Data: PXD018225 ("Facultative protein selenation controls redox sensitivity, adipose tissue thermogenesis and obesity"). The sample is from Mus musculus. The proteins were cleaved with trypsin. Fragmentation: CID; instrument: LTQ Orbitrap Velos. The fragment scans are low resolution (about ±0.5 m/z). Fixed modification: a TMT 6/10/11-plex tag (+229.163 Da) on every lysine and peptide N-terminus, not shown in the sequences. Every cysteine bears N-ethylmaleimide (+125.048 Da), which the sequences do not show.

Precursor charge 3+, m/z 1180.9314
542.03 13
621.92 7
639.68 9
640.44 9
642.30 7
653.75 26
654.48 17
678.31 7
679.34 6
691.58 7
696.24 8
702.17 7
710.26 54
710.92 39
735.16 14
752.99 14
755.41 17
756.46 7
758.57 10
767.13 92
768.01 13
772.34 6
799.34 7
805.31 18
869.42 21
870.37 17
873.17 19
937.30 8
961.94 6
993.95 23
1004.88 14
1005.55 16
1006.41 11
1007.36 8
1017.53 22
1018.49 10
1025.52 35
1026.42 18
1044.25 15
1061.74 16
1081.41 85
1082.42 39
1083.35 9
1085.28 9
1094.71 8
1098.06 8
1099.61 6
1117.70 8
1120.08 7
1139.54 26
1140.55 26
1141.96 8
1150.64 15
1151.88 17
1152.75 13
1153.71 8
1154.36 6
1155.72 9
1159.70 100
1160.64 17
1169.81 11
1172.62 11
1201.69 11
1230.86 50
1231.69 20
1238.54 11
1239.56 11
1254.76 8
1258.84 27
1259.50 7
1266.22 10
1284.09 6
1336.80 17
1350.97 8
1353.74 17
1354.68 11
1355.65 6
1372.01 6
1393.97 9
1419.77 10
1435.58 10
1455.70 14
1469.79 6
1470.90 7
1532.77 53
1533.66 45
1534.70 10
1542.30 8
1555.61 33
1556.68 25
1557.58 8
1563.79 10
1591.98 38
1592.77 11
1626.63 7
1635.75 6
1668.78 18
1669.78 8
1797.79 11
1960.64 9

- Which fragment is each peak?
  642.30  b3
653.75  b9++
710.26  b10++
755.41  b4
756.46  b4 iso1
767.13  b11++
799.34  y6
869.42  b5
873.17  b13++
993.95  b15++
1004.88  y17++
1025.52  y8
1026.42  y8 iso1
1044.25  b16++
1061.74  y18++
1081.41  b7
1082.42  b7 iso1
1094.71  b17++
1139.54  y9
1201.69  b19++
1230.86  y21++
1238.54  y10
1258.84  b20++
1336.80  y23++
1353.74  y11
1354.68  y11 iso1
1393.97  y24++
1419.77  b10
1532.77  b11
1533.66  b11 iso1
1542.30  b24++
1555.61  y13
1556.68  y13 iso1
1591.98  b25++
1635.75  b26++
1668.78  y14
1669.78  y14 iso1

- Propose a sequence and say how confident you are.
  M(+15.99)QHLNPDPQLIPDQITTDVNPECLVSPR, 99%

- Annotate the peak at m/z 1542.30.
  m/z 1542.30 is assigned as b24++, that is, the first 24 residues (MQHLNPDPQLIPDQITTDVNPECL), charge 2+.

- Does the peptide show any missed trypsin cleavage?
  Count: 0.

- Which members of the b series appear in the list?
  b3, b4, b5, b7, b9, b10, b11, b13, b15, b16, b17, b19, b20, b24, b25 and b26.